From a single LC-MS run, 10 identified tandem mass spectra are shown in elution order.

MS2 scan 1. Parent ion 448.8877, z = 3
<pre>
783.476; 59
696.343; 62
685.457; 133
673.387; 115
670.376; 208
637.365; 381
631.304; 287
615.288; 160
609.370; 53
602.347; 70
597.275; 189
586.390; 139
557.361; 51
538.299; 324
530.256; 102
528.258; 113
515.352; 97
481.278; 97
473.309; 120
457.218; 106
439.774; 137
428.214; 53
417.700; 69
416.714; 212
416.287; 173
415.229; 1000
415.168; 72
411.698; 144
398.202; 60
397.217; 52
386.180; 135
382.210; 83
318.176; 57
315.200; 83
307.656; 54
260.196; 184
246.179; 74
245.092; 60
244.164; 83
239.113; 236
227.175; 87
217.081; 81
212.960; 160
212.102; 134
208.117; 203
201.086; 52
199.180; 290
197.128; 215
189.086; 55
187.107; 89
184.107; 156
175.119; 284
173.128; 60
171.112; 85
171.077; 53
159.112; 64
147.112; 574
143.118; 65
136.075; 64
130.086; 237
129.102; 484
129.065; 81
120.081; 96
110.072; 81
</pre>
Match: THFAASVTDPE(+14.02)R, fairly high, 90%
Modified residues: methylation on E11
Mass error: -4.2 ppm
Intensity explained: 33%
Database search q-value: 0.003
Neutral mass: 1343.641 Da
Fragment assignments: 110.07 = immonium H; 120.08 = immonium F; 175.12 = y1; 208.12 = y3++; 239.11 = b2; 318.18 = y2; 386.18 = b3; 397.22 = y3-H2O; 398.20 = y3-NH3; 415.23 = y3; 457.22 = b4; 528.26 = b5; 530.26 = y4; 597.28 = b6-H2O; 615.29 = b6; 631.30 = y5; 696.34 = b7-H2O

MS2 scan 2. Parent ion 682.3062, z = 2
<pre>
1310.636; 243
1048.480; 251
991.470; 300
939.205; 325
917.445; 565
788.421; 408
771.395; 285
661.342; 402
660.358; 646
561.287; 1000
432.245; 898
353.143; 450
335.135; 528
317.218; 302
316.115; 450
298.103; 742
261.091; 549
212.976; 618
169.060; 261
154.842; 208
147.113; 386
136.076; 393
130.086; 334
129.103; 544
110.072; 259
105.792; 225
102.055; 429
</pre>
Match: EGEMEQVEN(+0.98)GLK, high, 99%
Modified residues: deamidation on N9
Mass error: +0.4 ppm
Intensity explained: 65%
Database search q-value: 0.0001
Neutral mass: 1362.598 Da
Fragment assignments: 102.06 = a1; 129.10 = y1-H2O; 130.09 = y1-NH3; 147.11 = y1; 169.06 = b2-H2O; 261.09 = internal EM; 298.10 = b3-H2O; 316.12 = b3; 317.22 = y3; 432.25 = y4; 561.29 = y5; 660.36 = y6; 771.40 = y7-NH3; 788.42 = y7; 917.45 = y8

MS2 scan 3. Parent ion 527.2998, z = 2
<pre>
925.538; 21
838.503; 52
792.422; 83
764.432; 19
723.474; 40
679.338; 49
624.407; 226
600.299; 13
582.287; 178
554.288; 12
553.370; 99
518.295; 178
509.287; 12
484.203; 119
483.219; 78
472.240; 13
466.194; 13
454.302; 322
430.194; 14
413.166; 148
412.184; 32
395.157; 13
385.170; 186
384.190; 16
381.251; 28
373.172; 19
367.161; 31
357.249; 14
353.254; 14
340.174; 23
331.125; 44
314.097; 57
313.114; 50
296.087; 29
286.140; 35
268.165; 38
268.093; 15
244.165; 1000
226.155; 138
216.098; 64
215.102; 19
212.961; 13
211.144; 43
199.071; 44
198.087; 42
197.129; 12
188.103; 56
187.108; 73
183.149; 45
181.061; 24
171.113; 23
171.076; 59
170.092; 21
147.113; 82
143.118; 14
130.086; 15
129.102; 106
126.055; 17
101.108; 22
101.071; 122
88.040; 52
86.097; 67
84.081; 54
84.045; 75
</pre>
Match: QSDVAVPIPK, high, 99%
Modified residues: none
Mass error: -1.5 ppm
Intensity explained: 89%
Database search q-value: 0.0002
Neutral mass: 1052.585 Da
Termini: one end was not made by the enzyme
Fragment assignments: 84.05 = immonium Q-NH3; 84.08 = immonium K-NH3; 86.10 = immonium L/I; 88.04 = immonium D; 101.07 = a1; 101.11 = immonium K; 129.10 = y1-H2O; 130.09 = y1-NH3; 143.12 = internal VA-CO; 147.11 = y1; 171.11 = internal VA; 183.15 = internal PI-CO; 187.11 = internal DV-CO; 188.10 = a2; 197.13 = internal VP; 198.09 = b2-H2O; 199.07 = b2-NH3; 211.14 = internal PI; 215.10 = internal DV; 216.10 = b2; 226.16 = y2-H2O; 244.17 = y2; 268.17 = internal AVP; 286.14 = internal DVA; 313.11 = b3-H2O; 314.10 = b3-NH3; 331.13 = b3; 357.25 = y3; 373.17 = internal SDVA; 381.25 = internal AVPI; 412.18 = b4-H2O; 413.17 = b4-NH3; 430.19 = b4; 454.30 = y4; 483.22 = b5-H2O; 484.20 = b5-NH3; 518.30 = precursor-H2O++; 553.37 = y5; 582.29 = b6-H2O; 600.30 = b6; 624.41 = y6; 679.34 = b7-H2O; 723.47 = y7; 792.42 = b8-H2O; 838.50 = y8; 925.54 = y9

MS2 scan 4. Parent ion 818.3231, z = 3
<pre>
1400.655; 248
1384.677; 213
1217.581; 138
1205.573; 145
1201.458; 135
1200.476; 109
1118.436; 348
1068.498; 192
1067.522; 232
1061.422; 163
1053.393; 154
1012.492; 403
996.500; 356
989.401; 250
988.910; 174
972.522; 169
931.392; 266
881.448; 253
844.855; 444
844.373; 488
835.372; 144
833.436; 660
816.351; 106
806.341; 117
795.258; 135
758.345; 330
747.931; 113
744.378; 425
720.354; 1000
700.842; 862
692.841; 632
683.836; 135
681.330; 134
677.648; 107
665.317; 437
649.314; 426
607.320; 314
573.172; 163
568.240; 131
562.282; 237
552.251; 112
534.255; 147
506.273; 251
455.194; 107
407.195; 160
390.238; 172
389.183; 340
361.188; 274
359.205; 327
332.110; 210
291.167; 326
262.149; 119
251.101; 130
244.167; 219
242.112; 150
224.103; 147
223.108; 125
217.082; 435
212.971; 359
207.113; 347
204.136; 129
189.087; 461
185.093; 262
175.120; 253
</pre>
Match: SEDGSDC(+71.04)GDADFDWHHTFPSR picked at isotope +1, high, 99%
Modified residues: propionamide on C7
Intensity explained: 34%
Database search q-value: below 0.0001
Neutral mass: 2451.947 Da (M+1 peak)
Fragment assignments: 175.12 = y1; 189.09 = a2; 217.08 = b2; 262.15 = y2; 332.11 = b3; 359.21 = y3; 506.27 = y4; 534.26 = y8++; 573.17 = b6-H2O; 607.32 = y5; 665.32 = y10++; 744.38 = y6; 758.35 = y12++; 835.37 = y14-H2O++; 844.37 = y14++; 881.45 = y7; 931.39 = y15++; 988.91 = y16++; 1067.52 = y8; 1118.44 = y19++

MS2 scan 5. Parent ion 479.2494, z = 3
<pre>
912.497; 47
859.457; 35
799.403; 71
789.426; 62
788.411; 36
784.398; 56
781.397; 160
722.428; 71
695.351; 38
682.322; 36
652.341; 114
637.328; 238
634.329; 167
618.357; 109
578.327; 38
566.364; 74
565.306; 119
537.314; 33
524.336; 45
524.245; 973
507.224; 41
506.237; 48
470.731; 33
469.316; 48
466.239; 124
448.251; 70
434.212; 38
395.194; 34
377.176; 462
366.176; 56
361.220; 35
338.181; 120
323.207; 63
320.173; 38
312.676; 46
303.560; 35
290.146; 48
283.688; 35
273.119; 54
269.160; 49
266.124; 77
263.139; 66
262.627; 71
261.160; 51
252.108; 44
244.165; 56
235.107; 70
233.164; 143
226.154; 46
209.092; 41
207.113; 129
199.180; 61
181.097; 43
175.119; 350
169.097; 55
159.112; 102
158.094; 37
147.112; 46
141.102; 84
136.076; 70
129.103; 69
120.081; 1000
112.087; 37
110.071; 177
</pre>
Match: SLHQVSFLFSDR, high, 99%
Modified residues: none
Mass error: +0.6 ppm
Intensity explained: 73%
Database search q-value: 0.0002
Neutral mass: 1434.726 Da
Termini: one end was not made by the enzyme
Fragment assignments: 110.07 = immonium H; 112.09 = immonium R-NH3; 120.08 = immonium F; 158.09 = y1-NH3; 175.12 = y1; 207.11 = internal SF-CO; 233.16 = internal FL-CO; 235.11 = internal SF; 261.16 = internal FL; 262.63 = y4++; 266.12 = internal HQ; 273.12 = y2-NH3; 290.15 = y2; 320.17 = b3-H2O; 338.18 = b3; 377.18 = y3; 466.24 = b4; 506.24 = y4-H2O; 507.22 = y4-NH3; 524.25 = y4; 537.31 = a5; 565.31 = b5; 634.33 = b6-H2O; 637.33 = y5; 652.34 = b6; 781.40 = b7-H2O; 784.40 = y6; 799.40 = b7; 912.50 = b8

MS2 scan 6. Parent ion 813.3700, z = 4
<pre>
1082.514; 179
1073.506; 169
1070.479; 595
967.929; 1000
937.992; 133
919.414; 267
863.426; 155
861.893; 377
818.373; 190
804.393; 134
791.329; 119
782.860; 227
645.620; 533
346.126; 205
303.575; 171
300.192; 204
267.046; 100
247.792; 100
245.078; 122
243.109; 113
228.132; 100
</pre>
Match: DETLQNISADDLPDSASQAAHPQDSAFSYR picked at isotope +1, fairly high, 85%
Modified residues: none
Intensity explained: 72%
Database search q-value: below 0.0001
Neutral mass: 3249.451 Da (M+1 peak)
Fragment assignments: 228.13 = internal NI; 243.11 = internal QN; 245.08 = b2; 346.13 = b3; 645.62 = y18+++; 782.86 = y14++; 818.37 = y15++; 861.89 = y16++; 919.41 = y17++; 967.93 = y18++; 1070.48 = y9

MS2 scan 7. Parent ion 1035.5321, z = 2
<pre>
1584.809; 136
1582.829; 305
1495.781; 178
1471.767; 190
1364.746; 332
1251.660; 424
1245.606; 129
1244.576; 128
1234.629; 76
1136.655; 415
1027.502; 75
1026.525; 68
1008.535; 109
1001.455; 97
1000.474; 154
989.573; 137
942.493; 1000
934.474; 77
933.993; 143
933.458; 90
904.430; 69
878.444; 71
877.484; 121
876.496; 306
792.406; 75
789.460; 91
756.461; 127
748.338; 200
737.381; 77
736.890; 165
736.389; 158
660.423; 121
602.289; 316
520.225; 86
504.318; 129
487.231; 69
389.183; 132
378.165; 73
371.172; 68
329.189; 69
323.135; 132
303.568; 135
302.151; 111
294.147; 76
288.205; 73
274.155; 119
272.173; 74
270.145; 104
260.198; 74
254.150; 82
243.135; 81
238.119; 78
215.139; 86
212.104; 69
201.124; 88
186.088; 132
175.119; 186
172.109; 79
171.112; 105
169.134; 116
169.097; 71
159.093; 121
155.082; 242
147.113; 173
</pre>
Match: ANPGFSMLDFLSERPFLK picked at isotope +1, high, 99%
Modified residues: none
Intensity explained: 54%
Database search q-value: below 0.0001
Neutral mass: 2069.050 Da (M+1 peak)
Fragment assignments: 147.11 = y1; 155.08 = internal PG; 186.09 = b2; 201.12 = internal LS; 212.10 = internal NP; 260.20 = y2; 302.15 = internal PGF; 323.14 = b4-NH3; 389.18 = internal PGFS; 487.23 = b5; 504.32 = y4; 520.23 = internal PGFSM; 660.42 = y5; 789.46 = y6; 876.50 = y7; 933.99 = y16-NH3++; 942.49 = y16++; 989.57 = y8; 1026.53 = precursor-NH3++; 1136.66 = y9; 1234.63 = y10-NH3; 1251.66 = y10; 1364.75 = y11; 1495.78 = y12; 1582.83 = y13

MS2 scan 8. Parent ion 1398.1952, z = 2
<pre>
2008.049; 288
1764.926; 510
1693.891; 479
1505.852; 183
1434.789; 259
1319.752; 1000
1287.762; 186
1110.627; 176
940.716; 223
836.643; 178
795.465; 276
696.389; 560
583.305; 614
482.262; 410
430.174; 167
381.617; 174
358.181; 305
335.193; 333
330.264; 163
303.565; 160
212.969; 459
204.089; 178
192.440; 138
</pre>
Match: WENPLM(+15.99)GWASTADPLSNLVLTFSTK picked at isotope +1, fairly high, 85%
Modified residues: oxidation on M6
Intensity explained: 70%
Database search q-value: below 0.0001
Neutral mass: 2794.376 Da (M+1 peak)
Fragment assignments: 335.19 = y3; 358.18 = internal PLM(+15.99); 430.17 = b3; 482.26 = y4; 583.31 = y5; 696.39 = y6; 795.47 = y7; 1319.75 = y12; 1434.79 = y13; 1693.89 = y16; 1764.93 = y17; 2008.05 = y19

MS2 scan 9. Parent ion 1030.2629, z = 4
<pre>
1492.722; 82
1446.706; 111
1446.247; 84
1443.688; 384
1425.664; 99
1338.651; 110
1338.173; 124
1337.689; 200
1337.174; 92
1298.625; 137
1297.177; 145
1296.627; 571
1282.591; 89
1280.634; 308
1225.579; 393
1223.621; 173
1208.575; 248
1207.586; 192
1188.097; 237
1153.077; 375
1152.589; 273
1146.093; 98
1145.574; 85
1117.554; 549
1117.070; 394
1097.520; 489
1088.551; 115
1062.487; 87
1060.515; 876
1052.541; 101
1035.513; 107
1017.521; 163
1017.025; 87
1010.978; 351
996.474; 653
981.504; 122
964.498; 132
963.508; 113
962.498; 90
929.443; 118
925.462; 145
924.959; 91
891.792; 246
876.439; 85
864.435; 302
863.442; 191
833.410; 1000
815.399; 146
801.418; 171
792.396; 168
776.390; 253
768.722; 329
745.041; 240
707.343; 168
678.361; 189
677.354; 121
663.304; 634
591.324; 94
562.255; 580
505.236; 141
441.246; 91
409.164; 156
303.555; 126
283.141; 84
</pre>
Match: C(+71.04)PHPLTFDVSNPLHLDYVIAAANLFAQTYGLTGSQDR picked at isotope +2, high, 99%
Modified residues: propionamide on C1
Intensity explained: 67%
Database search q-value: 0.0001
Neutral mass: 4117.022 Da (M+2 peak)
Fragment assignments: 409.16 = b3; 505.24 = y4; 562.26 = y5; 663.30 = y6; 707.34 = b18+++; 745.04 = b19+++; 768.72 = b20+++; 776.39 = y7; 792.40 = b21+++; 815.40 = b14++; 833.41 = y8; 891.79 = b24+++; 929.44 = b16++; 964.50 = b26+++; 996.47 = y9; 1010.98 = b17++; 1060.52 = b18++; 1097.52 = y10; 1117.07 = b19++; 1152.59 = b20++; 1188.10 = b21++; 1207.59 = y11-H2O; 1223.62 = b22++; 1225.58 = y11; 1280.63 = b23++; 1282.59 = b11; 1296.63 = y12; 1337.17 = b24++; 1425.66 = y13-H2O; 1443.69 = y13; 1446.25 = b26++; 1492.72 = b13

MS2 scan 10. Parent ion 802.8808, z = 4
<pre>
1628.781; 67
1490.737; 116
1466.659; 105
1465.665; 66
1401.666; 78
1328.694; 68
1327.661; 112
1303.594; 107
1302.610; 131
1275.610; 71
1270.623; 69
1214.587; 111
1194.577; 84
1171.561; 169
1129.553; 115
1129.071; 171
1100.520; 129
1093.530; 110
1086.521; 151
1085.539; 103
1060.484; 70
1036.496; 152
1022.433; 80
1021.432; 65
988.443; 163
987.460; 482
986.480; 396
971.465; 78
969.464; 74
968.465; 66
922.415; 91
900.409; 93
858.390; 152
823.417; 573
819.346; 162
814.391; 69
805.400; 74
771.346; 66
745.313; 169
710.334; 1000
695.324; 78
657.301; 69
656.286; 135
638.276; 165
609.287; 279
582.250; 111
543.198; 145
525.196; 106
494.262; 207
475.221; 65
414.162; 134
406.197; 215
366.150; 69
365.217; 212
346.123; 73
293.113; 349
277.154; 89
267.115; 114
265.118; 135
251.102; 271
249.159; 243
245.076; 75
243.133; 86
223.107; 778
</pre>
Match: SYYELYMAISDELHYLEVYLTDEFAK picked at isotope +3, high, 99%
Modified residues: none
Intensity explained: 73%
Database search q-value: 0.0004
Neutral mass: 3207.494 Da (M+3 peak)
Fragment assignments: 223.11 = a2; 243.13 = internal EL; 245.08 = internal DE; 249.16 = internal LY-CO; 251.10 = b2; 265.12 = internal YE-CO; 277.15 = internal LY; 293.11 = internal YE; 346.12 = internal TDE; 365.22 = y3; 366.15 = internal YMA; 406.20 = internal YEL; 414.16 = b3; 494.26 = y4; 525.20 = b4-H2O; 543.20 = b4; 609.29 = y5; 638.28 = b5-H2O; 656.29 = b5; 710.33 = y6; 805.40 = y7-H2O; 814.39 = y13++; 819.35 = b6; 823.42 = y7; 858.39 = b14++; 968.47 = y8-H2O; 969.46 = y8-NH3; 986.48 = y8; 987.46 = b16-H2O++; 1021.43 = b8; 1022.43 = b8 13C; 1036.50 = y17++; 1085.54 = y9; 1214.59 = y10; 1275.61 = y21++; 1327.66 = y11; 1490.74 = y12

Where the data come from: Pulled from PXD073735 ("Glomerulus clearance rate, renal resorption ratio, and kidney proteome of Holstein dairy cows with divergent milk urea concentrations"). The specimen is from Bos taurus. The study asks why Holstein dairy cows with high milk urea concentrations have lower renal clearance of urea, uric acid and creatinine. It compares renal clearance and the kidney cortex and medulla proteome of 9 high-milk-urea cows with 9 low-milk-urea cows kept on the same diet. Sample conditions: strain: German Holstein; material: kidney cortex and medulla; medium: total mixed ration, 15% crude protein. Protein cleavage by trypsin. Measured on Q Exactive HF.